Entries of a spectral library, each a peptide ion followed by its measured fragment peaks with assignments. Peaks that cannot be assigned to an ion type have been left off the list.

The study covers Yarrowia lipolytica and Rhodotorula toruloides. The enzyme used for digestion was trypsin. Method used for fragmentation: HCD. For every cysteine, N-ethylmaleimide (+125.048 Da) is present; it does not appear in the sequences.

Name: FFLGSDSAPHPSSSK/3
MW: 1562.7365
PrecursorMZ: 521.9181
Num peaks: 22
110.071 10 Imm-H
120.080 100 Imm-F
129.101 3 y1-H2O
147.111 7 y1
171.113 4 internal-LG
267.148 60 a2
295.143 35 b2
370.189 6 y7++
449.222 9 y9++
505.261 32 y5
506.737 8 y10++
550.251 12 y11++
569.759 9 b11-H2O++
578.764 50 b11++
626.302 14 y13-H2O++
635.305 58 y13++
708.839 29 y14++
739.372 44 y7
810.415 8 y8
897.442 7 y9
1012.471 9 y10
1156.524 9 b11
Estimated confidence: 0.99